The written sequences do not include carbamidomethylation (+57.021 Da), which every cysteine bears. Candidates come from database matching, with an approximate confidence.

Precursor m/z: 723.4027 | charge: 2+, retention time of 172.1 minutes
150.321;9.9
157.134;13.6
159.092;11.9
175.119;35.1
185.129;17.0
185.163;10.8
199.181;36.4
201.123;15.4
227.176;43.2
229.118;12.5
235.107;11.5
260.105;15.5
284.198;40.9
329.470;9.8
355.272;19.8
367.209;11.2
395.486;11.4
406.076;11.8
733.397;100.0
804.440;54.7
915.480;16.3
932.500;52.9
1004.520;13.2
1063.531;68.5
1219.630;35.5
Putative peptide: LLGVMQAPVSGFAR
Confidence in the match: 0.99
Molecular formula: C65H108N18O17S
Monoisotopic mass: 1444.7861 Da
Precursor mass error: +3.3 ppm
Intensity explained: 75%
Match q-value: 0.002
Source protein: Large ribosomal subunit protein uL10 (rplJ, Q1LI18)
Protein positions: 138-151
Organism: Cupriavidus metallidurans
Termini: one end was not made by the enzyme
Ion assignments: {"175.119": "y1", "199.181": "a2", "227.176": "b2", "260.105": "int(MQ)", "284.198": "b3", "367.209": "y7(2+)", "733.397": "y7", "804.440": "y8", "915.480": "y9-NH3", "932.500": "y9", "1063.531": "y10", "1219.630": "y12"}

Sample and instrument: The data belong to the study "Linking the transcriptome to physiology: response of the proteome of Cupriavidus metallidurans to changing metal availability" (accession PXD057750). Taxon: Cupriavidus metallidurans CH34. Experimental condition: medium: Tris-buffered mineral salt medium with sodium gluconate. For digestion, trypsin was used. Spectra were recorded on Orbitrap Exploris 480 using HCD fragmentation.